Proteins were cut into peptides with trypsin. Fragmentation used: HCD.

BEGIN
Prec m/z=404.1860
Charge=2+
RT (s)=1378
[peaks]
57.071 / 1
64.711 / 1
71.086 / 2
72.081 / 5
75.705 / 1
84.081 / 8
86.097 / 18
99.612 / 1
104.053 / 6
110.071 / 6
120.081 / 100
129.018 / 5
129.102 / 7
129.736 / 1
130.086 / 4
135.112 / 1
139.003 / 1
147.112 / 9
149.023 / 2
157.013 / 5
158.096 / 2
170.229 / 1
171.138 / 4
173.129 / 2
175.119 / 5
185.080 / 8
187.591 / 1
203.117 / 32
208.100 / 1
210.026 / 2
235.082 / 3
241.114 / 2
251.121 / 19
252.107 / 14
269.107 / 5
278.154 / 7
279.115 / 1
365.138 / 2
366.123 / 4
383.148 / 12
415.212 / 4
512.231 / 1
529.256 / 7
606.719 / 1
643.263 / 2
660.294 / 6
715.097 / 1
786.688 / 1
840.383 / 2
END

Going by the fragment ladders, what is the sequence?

In neutral form, the 2+ precursor at m/z 404.1860 has a mass of 806.357 Da.

The y ions, taken from the C-terminus, build up from water plus a proton (19.018):
y1 147.112: +128.094 = K
y2 278.154: +131.042 = M
y3 415.212: +137.058 = H
y4 529.256: +114.044 = N
y5 660.294: +131.038 = M
The whole peptide (MH+) lies 147.07 above the last y ion, matching F

The spectrum matches FMNHMK, whose calculated mass is 806.357 Da.

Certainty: very high, 99%
Peak annotations:
* 84.081 = imm K-NH3
* 104.053 = imm M
* 110.071 = imm H
* 120.081 = imm F
* 129.102 = y_1-H2O
* 130.086 = y_1-NH3
* 147.112 = y_1
* 251.121 = a_2
* 252.107 = NH internal
* 269.107 = HM internal
* 278.154 = y_2
* 279.115 = b_2
* 383.148 = MNH internal
* 415.212 = y_3
* 512.231 = y_4-NH3
* 529.256 = y_4
* 643.263 = y_5-NH3
* 660.294 = y_5